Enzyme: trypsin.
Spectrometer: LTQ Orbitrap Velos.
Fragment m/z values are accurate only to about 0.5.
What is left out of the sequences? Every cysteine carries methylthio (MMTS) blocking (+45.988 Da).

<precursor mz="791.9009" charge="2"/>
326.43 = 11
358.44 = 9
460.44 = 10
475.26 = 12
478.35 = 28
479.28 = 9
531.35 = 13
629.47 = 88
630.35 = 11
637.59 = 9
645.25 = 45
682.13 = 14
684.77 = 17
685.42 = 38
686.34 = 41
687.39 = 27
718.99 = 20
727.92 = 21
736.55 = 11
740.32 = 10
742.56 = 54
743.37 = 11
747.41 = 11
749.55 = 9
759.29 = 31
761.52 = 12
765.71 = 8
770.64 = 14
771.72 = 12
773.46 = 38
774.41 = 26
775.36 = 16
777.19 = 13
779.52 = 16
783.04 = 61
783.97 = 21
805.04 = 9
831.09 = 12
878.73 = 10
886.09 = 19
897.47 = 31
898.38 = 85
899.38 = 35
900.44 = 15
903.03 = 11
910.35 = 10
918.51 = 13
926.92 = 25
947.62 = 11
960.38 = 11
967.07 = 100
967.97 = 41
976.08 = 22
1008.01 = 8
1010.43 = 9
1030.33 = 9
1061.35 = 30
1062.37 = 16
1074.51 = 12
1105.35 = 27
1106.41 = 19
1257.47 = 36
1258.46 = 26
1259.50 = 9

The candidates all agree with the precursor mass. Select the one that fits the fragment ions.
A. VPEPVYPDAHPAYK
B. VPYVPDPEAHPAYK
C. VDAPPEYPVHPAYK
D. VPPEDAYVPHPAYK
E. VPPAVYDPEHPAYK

Answer A: VPEPVYPDAHPAYK.

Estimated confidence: confident
Peak annotations: 478.35 is y4 | 479.28 is y4 13C | 531.35 is y9++ | 629.47 is y11++ | 685.42 is b6 | 686.34 is y6 | 742.56 is y13++ | 783.04 is prec-H2O++ | 897.47 is b8 | 898.38 is y8 | 899.38 is y8 13C | 1061.35 is y9 | 1062.37 is y9 13C | 1105.35 is b10 | 1106.41 is b10 13C | 1257.47 is y11 | 1258.46 is y11 13C